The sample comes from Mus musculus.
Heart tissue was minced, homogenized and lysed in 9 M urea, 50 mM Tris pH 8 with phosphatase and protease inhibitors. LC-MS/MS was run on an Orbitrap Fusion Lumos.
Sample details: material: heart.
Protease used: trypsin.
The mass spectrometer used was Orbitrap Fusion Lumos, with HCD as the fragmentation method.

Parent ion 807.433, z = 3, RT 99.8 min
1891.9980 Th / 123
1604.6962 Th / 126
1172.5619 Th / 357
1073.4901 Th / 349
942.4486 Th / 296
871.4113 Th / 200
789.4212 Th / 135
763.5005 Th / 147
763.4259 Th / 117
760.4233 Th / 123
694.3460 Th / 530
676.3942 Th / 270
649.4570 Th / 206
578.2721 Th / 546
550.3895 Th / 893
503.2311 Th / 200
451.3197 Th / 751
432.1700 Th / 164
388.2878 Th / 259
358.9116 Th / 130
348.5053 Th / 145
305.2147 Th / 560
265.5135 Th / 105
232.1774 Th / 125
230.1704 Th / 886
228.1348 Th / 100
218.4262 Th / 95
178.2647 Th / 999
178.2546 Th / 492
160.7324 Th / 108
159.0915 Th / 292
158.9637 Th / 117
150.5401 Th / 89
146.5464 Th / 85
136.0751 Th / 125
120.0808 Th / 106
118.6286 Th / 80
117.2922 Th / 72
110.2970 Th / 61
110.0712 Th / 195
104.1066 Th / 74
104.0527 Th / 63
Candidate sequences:
1. YMHSGPVVAMVWEGLNVVK(tmtpro) - very high, 99%
Elemental formula: C105[13C]7H175N25[15N]2O28S2 | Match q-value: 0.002 | Neutral mass: 2419.277 Da | Residues the ladder does not order: Y1-H3, S4-V8, W12-L15
Marked peaks: Imm-M (104.05) | Imm-H (110.07) | Imm-Y (136.08) | Imm-W (159.09) | intact tag (305.21) | b3 (432.17) | y1 (451.32) | y2 (550.39) | y3 (649.46) | y4 (763.50) | b8 (871.41) | b9 (942.45) | b10 (1073.49) | b11 (1172.56)